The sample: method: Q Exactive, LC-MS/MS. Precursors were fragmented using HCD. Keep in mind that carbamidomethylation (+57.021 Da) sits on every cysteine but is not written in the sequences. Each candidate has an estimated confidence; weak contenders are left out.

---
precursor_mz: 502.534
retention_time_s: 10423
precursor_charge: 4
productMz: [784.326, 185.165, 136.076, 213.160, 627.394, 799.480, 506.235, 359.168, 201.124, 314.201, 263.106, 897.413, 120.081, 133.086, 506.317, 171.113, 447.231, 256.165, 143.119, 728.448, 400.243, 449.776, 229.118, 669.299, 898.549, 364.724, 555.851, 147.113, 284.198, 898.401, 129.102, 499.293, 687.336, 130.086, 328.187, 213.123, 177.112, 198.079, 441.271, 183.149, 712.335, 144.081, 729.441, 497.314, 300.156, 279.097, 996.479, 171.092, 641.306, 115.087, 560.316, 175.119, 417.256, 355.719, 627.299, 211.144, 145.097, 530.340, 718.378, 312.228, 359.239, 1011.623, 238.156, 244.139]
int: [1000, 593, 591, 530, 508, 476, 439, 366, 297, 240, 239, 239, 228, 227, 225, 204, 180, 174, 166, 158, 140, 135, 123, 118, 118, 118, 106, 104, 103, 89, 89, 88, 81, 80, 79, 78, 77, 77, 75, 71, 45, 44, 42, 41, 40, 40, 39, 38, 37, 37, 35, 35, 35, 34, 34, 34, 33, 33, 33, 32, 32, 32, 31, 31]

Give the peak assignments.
{"y1 +K": 147.113, "y3 +NR": 417.256, "y4 +L": 530.340, "y5 +P": 627.394, "y5 2+": 314.201, "y6 +T": 728.448, "y6 2+": 364.724, "y7 +A": 799.480, "y7 2+": 400.243, "y8 +V": 898.549, "y8 2+": 449.776, "y9 +L": 1011.623, "y9 2+": 506.317, "y10 2+ +V": 555.851, "b2 +RS": 244.139, "b3 +D": 359.168, "b4 +F": 506.235, "b5 +Y": 669.299, "b6 +D": 784.326, "b7 +I": 897.413, "b8 +V": 996.479, "y1-H2O": 129.102, "y1-NH3": 130.086, "y6-H2O 2+": 355.719, "y9-H2O 2+": 497.314, "a5": 641.306, "int. VA-CO": 143.119, "int. VA": 171.113, "int. PL-CO": 183.149, "int. IV-CO": 185.165, "int. DI-CO": 201.124, "int. PL": 211.144, "int. IV": 213.160, "int. DI": 229.118, "int. YD": 279.097, "int. LVA": 284.198, "int. VLV": 312.228, "int. DIV": 328.187, "int. DIVL": 441.271, "imm(F)": 120.081, "imm(Y)": 136.076}

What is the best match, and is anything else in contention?
RSDFYDIVLVATPLNRK
Confidence: 99%

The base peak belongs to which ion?
m/z 784.326 = b6; the first 6 residues (RSDFYD), charge 1+.